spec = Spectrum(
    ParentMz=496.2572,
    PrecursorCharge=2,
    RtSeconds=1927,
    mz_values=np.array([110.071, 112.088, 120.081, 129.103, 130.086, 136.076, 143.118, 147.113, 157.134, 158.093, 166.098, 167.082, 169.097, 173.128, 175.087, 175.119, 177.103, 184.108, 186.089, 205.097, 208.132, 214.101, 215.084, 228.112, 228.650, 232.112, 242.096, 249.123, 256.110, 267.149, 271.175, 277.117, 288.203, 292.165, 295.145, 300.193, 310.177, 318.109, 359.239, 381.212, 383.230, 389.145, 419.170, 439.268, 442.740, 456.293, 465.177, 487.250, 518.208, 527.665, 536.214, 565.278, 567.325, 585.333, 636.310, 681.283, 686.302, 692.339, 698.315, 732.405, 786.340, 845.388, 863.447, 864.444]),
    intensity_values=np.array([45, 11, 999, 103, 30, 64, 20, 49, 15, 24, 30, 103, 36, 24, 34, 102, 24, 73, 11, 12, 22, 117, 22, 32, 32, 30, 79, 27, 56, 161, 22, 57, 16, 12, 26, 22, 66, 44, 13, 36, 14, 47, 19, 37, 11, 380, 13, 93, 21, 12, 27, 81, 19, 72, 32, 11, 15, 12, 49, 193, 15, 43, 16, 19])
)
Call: QMFEPALR
How sure: confident
PTMs: none | Elemental formula: C44H70N12O12S | Calculated monoisotopic mass: 990.4957 Da | Mass error: +4.2 ppm | Explained intensity: 59% | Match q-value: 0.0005 | Measured neutral mass: 990.500 Da | Residues whose order the peaks leave open: none
Peaks accounted for: 112.088 (imm. R-NH3) | 120.081 (imm. F) | 158.093 (y1-NH3) | 169.097 (int. PA) | 175.119 (y1) | 228.650 (y4²⁺) | 232.112 (a2) | 242.096 (b2-H2O) | 249.123 (int. FE-CO) | 271.175 (y2-NH3) | 277.117 (int. FE) | 288.203 (y2) | 359.239 (y3) | 439.268 (y4-NH3) | 456.293 (y4) | 487.250 (parent-H2O²⁺) | 518.208 (b4-H2O) | 536.214 (b4) | 567.325 (y5-H2O) | 585.333 (y5) | 686.302 (b6-H2O) | 732.405 (y6) | 863.447 (y7)

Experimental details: Proteolysis was carried out with trypsin. Fragmentation was carried out by HCD, with Q Exactive as the instrument.